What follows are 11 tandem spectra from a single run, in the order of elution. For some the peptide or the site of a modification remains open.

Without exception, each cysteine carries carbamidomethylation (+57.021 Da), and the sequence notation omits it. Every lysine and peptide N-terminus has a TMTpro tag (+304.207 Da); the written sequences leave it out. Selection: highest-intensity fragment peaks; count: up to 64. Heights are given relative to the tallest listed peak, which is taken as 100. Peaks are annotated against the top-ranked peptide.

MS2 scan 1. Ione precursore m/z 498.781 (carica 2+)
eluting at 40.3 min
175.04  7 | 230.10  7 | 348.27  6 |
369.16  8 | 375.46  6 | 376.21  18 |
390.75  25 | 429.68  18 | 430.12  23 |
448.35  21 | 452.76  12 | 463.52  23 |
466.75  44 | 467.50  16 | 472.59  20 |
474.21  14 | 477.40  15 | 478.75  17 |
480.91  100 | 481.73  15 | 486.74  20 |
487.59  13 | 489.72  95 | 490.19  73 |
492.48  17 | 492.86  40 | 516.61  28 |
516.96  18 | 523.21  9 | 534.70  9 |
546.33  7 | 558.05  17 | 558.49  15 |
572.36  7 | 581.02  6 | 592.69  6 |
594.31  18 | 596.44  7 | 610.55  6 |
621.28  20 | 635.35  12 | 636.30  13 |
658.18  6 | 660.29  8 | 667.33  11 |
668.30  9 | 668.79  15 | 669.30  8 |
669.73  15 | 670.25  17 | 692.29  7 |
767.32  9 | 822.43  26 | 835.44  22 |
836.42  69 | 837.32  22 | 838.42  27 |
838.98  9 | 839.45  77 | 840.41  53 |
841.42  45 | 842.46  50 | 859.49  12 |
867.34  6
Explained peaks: -
ID: unknown

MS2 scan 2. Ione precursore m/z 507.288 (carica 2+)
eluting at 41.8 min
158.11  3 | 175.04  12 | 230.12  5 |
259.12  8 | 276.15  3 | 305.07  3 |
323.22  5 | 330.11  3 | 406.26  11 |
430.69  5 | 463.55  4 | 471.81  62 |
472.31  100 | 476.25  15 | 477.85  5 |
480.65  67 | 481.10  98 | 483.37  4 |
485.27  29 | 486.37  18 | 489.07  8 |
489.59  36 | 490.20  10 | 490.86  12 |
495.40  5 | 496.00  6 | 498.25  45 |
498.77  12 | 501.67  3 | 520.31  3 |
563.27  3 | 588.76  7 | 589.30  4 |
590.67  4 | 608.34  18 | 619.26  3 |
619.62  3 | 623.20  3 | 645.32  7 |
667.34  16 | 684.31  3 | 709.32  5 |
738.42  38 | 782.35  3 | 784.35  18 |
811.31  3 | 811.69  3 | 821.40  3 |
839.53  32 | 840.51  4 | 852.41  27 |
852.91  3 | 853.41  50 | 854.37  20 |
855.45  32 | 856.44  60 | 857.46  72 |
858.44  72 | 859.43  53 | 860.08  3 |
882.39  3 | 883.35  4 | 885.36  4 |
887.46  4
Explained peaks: 158.11 (y1-NH3), 175.04 (y1), 259.12 (y2-NH3), 276.15 (y2), 330.11 (y3-NH3), 406.26 (b1), 476.25 (y4-H2O), 498.25 (parent-H2O^2+), 520.31 (b3), 608.34 (y6), 667.34 (b4), 738.42 (b5), 821.40 (b6-H2O), 839.53 (b6), 840.51 (b6 M+1)
ID: TGGFATR
Confidence: moderate

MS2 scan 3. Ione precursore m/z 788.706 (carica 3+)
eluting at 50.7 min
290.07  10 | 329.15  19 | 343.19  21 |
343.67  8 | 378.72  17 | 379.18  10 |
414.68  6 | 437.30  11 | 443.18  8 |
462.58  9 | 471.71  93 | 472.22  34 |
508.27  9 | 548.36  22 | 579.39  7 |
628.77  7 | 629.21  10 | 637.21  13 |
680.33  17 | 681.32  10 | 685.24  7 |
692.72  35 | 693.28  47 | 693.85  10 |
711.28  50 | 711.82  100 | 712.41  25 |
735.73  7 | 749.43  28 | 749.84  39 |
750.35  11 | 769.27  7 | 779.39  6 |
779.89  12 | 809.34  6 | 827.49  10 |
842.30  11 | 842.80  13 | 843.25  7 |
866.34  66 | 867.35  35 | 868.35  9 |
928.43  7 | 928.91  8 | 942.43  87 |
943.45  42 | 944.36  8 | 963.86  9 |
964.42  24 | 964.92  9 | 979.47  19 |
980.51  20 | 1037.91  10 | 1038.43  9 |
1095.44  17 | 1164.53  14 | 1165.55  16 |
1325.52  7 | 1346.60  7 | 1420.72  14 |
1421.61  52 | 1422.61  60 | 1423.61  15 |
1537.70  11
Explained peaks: -
ID: no reliable match

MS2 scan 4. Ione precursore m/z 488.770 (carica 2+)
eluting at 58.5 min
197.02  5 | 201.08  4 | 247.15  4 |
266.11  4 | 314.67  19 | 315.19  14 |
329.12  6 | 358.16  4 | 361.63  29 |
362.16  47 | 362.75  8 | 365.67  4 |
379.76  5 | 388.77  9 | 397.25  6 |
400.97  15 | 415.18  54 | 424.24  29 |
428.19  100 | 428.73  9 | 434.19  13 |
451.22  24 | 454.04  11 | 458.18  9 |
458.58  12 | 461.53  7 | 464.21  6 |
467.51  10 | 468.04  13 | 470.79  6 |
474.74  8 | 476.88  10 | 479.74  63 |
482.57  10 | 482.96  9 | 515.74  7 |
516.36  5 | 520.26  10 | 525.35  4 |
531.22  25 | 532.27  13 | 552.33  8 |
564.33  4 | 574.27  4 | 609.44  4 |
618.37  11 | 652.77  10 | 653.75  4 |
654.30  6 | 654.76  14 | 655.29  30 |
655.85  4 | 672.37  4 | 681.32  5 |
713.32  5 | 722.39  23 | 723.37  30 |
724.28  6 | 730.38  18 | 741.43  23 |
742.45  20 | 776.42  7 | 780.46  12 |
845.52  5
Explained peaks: -
ID: unassigned

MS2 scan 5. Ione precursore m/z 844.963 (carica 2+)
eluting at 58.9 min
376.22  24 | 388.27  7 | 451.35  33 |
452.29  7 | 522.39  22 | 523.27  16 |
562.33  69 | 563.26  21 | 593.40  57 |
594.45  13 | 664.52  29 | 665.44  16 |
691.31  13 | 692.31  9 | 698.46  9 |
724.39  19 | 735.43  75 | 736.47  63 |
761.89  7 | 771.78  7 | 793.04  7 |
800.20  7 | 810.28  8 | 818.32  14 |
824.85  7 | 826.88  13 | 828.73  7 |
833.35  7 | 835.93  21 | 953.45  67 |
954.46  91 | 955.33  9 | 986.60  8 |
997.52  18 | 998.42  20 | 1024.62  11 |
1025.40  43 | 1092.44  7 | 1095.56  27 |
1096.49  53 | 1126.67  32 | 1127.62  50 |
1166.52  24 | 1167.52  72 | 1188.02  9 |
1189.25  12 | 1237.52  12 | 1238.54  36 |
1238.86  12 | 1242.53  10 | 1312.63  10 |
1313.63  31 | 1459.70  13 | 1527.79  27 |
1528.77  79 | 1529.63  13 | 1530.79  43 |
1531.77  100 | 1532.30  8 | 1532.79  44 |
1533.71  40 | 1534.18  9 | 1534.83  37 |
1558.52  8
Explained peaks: -
ID: not identified

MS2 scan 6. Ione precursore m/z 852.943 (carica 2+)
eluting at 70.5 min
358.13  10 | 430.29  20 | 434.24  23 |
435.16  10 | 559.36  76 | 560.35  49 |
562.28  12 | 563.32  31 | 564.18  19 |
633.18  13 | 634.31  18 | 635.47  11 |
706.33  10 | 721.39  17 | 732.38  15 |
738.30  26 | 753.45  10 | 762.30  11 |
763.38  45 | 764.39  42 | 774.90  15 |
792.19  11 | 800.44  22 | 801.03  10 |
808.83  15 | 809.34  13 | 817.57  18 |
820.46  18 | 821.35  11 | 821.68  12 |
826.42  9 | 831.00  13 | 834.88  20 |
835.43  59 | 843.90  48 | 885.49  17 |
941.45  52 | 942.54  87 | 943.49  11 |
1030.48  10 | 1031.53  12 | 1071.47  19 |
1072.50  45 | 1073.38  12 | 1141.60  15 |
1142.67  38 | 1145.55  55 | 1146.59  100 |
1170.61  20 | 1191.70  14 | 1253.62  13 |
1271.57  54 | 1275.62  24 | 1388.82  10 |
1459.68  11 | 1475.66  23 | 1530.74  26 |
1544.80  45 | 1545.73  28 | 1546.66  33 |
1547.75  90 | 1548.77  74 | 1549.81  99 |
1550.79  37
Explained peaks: 430.29 (y4), 434.24 (b1), 559.36 (y5), 563.32 (b2), 634.31 (b3), 763.38 (b4), 820.46 (b5), 821.35 (b5 M+1), 843.90 (parent-H2O^2+), 941.45 (y9), 1030.48 (b7), 1141.60 (y11), 1145.55 (b8), 1253.62 (y12-NH3)
ID: EEAEGPLDELAAR selected as M+1
Confidence: strong

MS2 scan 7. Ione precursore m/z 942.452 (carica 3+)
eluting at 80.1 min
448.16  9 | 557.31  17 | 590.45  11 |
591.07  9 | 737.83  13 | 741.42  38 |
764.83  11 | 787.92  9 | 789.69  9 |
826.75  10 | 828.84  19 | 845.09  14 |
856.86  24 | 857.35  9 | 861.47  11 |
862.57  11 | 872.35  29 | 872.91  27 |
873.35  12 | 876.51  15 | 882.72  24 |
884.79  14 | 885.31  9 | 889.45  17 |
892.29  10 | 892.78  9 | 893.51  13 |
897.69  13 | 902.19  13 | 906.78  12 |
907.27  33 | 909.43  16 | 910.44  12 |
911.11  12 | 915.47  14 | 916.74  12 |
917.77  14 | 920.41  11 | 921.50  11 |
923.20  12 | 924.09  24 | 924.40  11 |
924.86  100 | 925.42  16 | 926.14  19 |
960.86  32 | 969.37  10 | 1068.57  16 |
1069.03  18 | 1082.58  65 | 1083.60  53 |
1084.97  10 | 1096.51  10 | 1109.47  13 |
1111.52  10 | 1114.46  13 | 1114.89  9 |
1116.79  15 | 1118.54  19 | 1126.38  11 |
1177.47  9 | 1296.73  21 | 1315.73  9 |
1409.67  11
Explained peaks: 741.42 (b4), 856.86 (b13^2+), 872.35 (y16^2+), 969.37 (b6), 1068.57 (b17^2+), 1082.58 (b7), 1083.60 (b7 M+1), 1315.73 (y12)
ID: SYADLDLPDSEDSPVQVVDEDGR
Confidence: moderate

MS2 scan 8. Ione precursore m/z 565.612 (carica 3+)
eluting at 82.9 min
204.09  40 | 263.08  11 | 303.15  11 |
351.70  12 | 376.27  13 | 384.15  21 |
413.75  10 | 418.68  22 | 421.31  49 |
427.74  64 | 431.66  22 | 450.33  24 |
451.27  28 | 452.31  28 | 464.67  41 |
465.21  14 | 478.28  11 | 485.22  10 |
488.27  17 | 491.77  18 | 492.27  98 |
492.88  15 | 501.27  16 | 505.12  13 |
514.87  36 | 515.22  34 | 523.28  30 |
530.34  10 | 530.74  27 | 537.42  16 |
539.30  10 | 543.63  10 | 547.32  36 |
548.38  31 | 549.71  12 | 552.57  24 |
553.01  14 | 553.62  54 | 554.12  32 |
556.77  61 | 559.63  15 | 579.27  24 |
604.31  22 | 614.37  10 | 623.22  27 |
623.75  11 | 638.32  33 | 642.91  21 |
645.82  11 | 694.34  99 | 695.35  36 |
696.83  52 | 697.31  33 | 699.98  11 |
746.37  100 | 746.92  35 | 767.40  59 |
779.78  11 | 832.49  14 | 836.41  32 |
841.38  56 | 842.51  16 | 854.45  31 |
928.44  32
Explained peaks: -
ID: no peptide assigned

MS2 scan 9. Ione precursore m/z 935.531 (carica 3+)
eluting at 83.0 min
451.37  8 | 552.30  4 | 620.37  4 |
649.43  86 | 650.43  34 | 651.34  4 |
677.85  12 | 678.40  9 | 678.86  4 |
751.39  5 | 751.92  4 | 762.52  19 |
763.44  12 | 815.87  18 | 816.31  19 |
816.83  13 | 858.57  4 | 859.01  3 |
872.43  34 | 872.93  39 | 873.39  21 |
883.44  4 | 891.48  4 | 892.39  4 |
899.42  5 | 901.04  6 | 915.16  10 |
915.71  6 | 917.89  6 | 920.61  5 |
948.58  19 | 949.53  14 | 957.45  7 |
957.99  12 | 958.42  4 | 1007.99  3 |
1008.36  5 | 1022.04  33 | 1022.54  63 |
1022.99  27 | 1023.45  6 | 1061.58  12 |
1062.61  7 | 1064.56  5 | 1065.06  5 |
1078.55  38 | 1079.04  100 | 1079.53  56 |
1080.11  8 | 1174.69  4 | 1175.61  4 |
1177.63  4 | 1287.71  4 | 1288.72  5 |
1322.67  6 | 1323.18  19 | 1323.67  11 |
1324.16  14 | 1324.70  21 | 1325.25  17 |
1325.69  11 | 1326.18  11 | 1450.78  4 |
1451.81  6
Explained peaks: 451.37 (y1), 552.30 (y2), 620.37 (b7^2+), 649.43 (y3), 650.43 (y3 M+1), 677.85 (b8^2+), 678.40 (b5), 751.39 (b9^2+), 762.52 (y4), 763.44 (y4 M+1), 816.31 (b10^2+), 872.93 (b11^2+), 891.48 (y5), 948.58 (y6), 949.53 (y6 M+1), 957.99 (b13^2+), 1022.54 (b14^2+), 1061.58 (y7), 1062.61 (y7 M+1), 1079.04 (b15^2+), 1174.69 (y8), 1450.78 (y10)
ID: GAGTSKEDFEILGELPTK
Confidence: very strong
Species: Streptomyces formicae

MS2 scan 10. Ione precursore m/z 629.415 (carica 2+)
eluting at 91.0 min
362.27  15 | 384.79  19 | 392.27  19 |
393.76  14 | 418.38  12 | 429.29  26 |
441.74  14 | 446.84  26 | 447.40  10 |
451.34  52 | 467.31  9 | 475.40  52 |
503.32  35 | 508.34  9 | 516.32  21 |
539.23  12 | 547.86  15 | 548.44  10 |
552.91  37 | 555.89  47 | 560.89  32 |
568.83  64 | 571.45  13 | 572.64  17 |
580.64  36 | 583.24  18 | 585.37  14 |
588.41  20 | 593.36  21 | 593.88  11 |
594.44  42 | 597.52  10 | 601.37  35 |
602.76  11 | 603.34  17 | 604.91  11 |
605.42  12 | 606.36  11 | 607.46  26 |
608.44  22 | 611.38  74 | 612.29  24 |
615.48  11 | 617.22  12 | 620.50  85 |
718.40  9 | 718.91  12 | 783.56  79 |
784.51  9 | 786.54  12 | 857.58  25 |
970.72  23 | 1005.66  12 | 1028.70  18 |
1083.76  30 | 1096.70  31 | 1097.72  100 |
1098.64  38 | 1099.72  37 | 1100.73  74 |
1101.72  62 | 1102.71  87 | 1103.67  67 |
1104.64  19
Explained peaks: 362.27 (b1), 392.27 (y7^2+), 447.40 (a2), 475.40 (b2), 585.37 (y5), 620.50 (parent-H2O^2+), 783.56 (y7), 784.51 (y7 M+1), 786.54 (b5), 857.58 (b6), 970.72 (b7), 1083.76 (b8)
ID: GLPTLALLR
Confidence: strong

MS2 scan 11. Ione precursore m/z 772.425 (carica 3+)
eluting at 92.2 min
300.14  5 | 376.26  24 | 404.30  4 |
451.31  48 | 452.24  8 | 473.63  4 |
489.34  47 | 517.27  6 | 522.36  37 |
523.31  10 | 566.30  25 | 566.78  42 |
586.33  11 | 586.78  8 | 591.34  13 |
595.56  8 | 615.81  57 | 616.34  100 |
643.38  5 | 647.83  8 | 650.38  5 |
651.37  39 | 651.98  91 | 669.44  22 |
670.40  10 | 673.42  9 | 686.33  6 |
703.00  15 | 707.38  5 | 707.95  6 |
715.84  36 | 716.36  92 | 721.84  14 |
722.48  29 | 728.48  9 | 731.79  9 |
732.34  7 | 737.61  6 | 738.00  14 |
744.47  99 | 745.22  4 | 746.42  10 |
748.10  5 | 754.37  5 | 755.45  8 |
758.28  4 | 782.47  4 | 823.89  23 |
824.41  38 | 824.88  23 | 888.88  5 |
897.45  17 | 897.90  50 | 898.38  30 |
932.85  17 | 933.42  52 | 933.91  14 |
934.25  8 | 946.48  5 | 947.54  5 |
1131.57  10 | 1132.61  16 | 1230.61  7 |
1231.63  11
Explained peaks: 376.26 (b1), 451.31 (y1), 452.24 (y1 M+1), 522.36 (y2), 523.31 (y2 M+1), 586.33 (b9-H2O^2+), 595.56 (b9^2+), 651.37 (y3-H2O), 651.98 (b10^2+), 669.44 (y3), 670.40 (y3 M+1), 731.79 (b11^2+), 782.47 (y4), 824.41 (b13^2+), 897.90 (b14^2+), 933.42 (b15^2+)
ID: APQGETETALCALFAK
Confidence: strong
Species: Streptomyces formicae

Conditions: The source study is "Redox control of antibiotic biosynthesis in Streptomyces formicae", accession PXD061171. Sample source (organism): Streptomyces formicae. Protein cleavage by trypsin. Fragmentation: CID; instrument: Orbitrap Eclipse. MS2 resolution: low (0.5 m/z tolerance).